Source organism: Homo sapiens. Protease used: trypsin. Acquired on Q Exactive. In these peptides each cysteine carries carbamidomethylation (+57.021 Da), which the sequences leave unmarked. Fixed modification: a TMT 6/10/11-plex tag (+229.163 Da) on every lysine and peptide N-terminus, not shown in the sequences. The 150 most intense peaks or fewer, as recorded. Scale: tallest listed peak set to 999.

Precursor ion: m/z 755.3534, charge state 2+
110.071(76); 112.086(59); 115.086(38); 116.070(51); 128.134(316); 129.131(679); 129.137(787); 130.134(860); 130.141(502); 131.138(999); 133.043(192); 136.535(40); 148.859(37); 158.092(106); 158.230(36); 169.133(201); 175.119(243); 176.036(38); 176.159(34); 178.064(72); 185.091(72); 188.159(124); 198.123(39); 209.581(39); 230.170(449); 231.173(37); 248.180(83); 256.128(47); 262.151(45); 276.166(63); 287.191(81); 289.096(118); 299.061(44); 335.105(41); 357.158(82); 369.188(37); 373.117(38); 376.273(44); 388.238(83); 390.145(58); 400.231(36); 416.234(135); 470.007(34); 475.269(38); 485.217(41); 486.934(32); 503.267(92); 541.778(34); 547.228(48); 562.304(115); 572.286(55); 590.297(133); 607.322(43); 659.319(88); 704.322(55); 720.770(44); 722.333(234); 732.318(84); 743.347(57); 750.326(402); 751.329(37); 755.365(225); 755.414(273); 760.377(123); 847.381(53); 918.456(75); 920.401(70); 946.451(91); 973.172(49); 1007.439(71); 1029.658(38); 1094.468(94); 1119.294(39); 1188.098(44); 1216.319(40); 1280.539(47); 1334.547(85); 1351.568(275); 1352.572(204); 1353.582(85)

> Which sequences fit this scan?
GESSCPVCQTR
Confidence: 0.99

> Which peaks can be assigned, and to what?
131.138 → tag reporter
130.134 → tag reporter
129.137 → tag reporter
129.131 → tag reporter
130.141 → tag reporter
230.170 → whole tag
750.326 → b5
128.134 → tag reporter
175.119 → y1
722.333 → a5
133.043 → imm C(cam)
416.234 → b2
590.297 → b4
760.377 → y6
562.304 → a4
158.092 → y1-NH3
1094.468 → y9
503.267 → b3
946.451 → b7
732.318 → b5-H2O
388.238 → a2
357.158 → internal CPV
287.191 → b1
918.456 → a7
1007.439 → y8
920.401 → y7
276.166 → y2
112.086 → imm R-NH3
390.145 → internal CQT
743.347 → y6-NH3
572.286 → b4-H2O
847.381 → b6
547.228 → y4-NH3
485.217 → internal PVCQ
475.269 → a3
231.173 → whole tag iso1
751.329 → b5 iso1

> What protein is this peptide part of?
E3 ubiquitin-protein ligase TRIM22 (TRIM22, Q8IYM9), residues 52 to 62.

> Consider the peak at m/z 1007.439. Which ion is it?
That's y8 at m/z 1007.439, in other words the last 8 residues (SCPVCQTR), charge 1+.